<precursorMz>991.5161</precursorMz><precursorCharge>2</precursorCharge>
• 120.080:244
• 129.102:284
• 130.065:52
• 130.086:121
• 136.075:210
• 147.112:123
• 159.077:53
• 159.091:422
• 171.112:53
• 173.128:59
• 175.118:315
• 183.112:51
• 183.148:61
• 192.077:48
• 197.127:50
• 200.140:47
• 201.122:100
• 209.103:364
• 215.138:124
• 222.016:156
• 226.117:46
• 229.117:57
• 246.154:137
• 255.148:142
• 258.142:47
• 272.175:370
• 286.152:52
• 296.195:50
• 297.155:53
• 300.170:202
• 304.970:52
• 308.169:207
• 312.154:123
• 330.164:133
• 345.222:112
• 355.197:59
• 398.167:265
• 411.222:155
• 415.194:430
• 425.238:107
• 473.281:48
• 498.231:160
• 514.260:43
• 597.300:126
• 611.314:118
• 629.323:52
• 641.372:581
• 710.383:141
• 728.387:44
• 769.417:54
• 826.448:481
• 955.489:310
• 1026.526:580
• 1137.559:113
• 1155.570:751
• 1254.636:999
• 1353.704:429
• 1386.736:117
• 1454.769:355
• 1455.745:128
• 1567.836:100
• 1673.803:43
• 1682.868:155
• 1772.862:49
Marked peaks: [(1254.636, "y12"), (1155.570, "y11"), (641.372, "y6"), (1026.526, "y10"), (826.448, "y8"), (415.194, "b3"), (1353.704, "y13"), (159.091, "immonium W"), (272.175, "a2"), (1454.769, "y14"), (175.118, "y1"), (955.489, "y9"), (300.170, "b2"), (1682.868, "y16"), (710.383, "b6-H2O"), (246.154, "y2"), (330.164, "int(DLT)"), (215.138, "int(LT)"), (312.154, "int(DLT-H2O)"), (611.314, "b5-H2O"), (1137.559, "y11-H2O"), (345.222, "y3"), (1567.836, "y15"), (201.122, "int(TV)"), (173.128, "int(TV-CO)"), (229.117, "int(LD)"), (769.417, "y7"), (297.155, "int(QPA)"), (171.112, "int(VA)"), (629.323, "b5"), (183.112, "int(TV-H2O)"), (197.127, "int(LT-H2O)"), (473.281, "y4"), (226.117, "int(QP)"), (728.387, "b6")]
Rank 1: WLDLTVVEAEGQPAQVAR, 99%
Modifications: none | Calculated monoisotopic mass: 1981.0269 Da | Mass error: -4.7 ppm | Explained intensity: 70% | Bonds covered: 15 of 17 | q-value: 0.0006 | Source protein: Protein THEMIS2 (Themis2, Q91YX0) | Taxon: Mus musculus

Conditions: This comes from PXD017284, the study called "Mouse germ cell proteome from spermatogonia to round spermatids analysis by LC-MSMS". The biological source of the sample is Mus musculus. The sample: material: male germ cells; fraction: fraction 2. The digesting enzyme was trypsin. MS instrument: Q Exactive HF | fragmentation: HCD.